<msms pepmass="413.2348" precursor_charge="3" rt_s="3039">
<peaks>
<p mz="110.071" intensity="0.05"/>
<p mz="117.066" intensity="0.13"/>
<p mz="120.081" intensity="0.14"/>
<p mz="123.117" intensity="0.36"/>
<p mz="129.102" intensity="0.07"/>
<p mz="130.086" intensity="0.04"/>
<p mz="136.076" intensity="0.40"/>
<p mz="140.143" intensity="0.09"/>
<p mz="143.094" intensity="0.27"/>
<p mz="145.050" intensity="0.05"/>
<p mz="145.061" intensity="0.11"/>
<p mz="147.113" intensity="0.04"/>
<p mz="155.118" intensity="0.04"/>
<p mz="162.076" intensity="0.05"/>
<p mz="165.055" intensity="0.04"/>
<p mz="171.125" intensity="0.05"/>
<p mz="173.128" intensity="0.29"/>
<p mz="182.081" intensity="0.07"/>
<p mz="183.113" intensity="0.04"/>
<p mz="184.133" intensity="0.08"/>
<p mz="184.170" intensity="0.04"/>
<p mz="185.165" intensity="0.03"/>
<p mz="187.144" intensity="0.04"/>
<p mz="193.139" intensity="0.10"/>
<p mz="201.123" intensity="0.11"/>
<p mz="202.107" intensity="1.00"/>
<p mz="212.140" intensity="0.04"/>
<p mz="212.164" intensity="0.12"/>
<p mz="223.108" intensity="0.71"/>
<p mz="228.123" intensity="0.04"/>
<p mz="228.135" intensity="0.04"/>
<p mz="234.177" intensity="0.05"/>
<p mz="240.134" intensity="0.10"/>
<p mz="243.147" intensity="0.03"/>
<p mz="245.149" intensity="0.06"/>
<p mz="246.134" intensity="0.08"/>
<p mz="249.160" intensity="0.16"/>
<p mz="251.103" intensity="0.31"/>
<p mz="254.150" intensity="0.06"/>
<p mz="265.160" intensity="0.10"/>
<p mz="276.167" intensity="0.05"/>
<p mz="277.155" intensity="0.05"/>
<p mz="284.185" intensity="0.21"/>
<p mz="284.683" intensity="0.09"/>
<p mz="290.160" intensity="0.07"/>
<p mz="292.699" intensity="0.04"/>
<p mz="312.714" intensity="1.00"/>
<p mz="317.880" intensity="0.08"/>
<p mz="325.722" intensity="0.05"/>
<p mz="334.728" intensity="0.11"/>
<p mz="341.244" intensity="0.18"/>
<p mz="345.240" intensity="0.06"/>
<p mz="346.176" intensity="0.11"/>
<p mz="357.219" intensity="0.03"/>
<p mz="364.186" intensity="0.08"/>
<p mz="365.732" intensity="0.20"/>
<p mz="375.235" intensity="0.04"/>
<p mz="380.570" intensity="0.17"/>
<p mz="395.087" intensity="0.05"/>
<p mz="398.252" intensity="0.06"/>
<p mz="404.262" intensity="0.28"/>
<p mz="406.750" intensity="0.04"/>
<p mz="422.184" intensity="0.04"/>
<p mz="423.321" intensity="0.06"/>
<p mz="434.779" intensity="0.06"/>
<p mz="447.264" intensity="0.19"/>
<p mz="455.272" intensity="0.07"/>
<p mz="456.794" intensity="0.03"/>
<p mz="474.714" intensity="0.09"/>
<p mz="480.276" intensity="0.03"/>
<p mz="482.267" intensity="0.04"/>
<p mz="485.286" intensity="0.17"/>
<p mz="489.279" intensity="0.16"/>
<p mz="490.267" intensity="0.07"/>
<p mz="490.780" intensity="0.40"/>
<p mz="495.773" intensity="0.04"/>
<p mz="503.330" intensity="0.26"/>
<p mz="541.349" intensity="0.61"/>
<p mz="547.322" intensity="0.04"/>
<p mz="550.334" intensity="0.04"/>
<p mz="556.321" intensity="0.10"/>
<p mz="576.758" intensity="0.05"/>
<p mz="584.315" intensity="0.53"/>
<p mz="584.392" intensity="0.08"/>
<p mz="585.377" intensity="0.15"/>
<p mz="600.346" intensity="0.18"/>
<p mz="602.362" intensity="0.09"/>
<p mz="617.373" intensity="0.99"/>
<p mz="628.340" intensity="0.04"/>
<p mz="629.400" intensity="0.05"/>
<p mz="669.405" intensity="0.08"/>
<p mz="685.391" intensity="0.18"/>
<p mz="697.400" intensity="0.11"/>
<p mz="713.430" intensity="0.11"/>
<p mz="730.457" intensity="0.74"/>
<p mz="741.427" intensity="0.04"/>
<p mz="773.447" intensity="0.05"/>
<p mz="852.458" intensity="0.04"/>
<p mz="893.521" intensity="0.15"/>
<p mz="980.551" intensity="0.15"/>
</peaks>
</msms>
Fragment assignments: 117.066 = a2, 129.102 = y1-H2O, 130.086 = y1-NH3, 136.076 = immonium Y, 145.061 = b2, 147.113 = y1, 240.134 = b3-H2O, 346.176 = LSY-H2O internal, 357.219 = y6-NH3++, 364.186 = LSY internal, 365.732 = y6++, 404.262 = y3, 447.264 = y7++, 482.267 = y8-NH3++, 490.267 = YLNV internal, 490.780 = y8++, 503.330 = y4, 547.322 = y9++, 600.346 = y5-NH3, 617.373 = y5, 713.430 = y6-NH3, 730.457 = y6, 893.521 = y7, 980.551 = y8
Ranked matches:
- GSLSYLNVTRK (near certain)
Precursor error: -0.1 ppm
Explained intensity: 33%
Backbone bonds with an ion: 8 of 10
Precursor neutral mass: 1236.683 Da
Order taken from the database: G1-S2, T9-R10

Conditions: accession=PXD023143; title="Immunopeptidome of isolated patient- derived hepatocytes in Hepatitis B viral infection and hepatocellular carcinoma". Source organism: Homo sapiens. Recorded for this sample: extract: HLA-I bound peptides (immunoprecipitation). Take into account that no protease digestion was applied to these peptides. Setup: Orbitrap Fusion Lumos, HCD.